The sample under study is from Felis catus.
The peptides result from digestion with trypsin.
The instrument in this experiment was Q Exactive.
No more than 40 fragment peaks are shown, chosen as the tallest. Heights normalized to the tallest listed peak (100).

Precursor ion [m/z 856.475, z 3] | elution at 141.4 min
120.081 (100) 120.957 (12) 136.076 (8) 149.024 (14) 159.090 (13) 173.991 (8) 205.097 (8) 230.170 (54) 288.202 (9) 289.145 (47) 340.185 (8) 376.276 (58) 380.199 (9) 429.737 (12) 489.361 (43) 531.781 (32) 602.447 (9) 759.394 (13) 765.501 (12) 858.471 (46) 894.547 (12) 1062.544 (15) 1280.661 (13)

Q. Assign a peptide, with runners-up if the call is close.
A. [+229.1629]-ASGQWVFGFAFFVEYLIK[+229.1629] - high

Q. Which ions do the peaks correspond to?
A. y(1) at 376.276 | y(2) at 489.361 | y(3) at 602.447 | y(4) at 765.501 | y(5) at 894.547 | b(5) at 759.394 | b(6) at 858.471 | b(8) at 1062.544 | b(10) at 1280.661 | internal FG at 205.097 | F immonium at 120.081 | Y immonium at 136.076 | W immonium at 159.090 | whole tag at 230.170

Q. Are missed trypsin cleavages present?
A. None.